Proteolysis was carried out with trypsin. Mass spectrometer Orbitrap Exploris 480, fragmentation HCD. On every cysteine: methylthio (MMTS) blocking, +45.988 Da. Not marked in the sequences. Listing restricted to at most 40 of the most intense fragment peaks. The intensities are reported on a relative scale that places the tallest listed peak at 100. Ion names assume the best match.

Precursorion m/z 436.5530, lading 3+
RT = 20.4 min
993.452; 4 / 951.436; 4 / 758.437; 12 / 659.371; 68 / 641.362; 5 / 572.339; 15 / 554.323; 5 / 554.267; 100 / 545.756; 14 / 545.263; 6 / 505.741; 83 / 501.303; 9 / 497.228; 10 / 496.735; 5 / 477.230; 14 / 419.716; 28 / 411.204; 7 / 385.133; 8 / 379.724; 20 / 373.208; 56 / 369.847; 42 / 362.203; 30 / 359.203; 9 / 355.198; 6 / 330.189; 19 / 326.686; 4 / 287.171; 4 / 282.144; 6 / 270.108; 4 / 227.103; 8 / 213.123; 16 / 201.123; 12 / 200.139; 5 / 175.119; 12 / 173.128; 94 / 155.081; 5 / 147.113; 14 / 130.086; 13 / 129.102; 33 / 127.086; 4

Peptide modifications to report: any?
Nope.

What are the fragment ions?
ion	m/z
PG-CO internal	127.086
PG internal	155.081
a2	173.128
y1	175.119
b2	201.123
PGD internal	270.108
y5++	326.686
b4	355.198
y3	359.203
y6++	362.203
y10+++	369.847
PGDD internal	385.133
y7-NH3++	411.204
y7++	419.716
y8++	477.230
y9-H2O++	496.735
y9-NH3++	497.228
y9++	505.741
y10-H2O++	545.263
y10-NH3++	545.756
y10++	554.267
y9-NH3	993.452

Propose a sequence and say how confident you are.
SIPGDDAHRPSR
Estimated probability: 0.99
Close rivals: none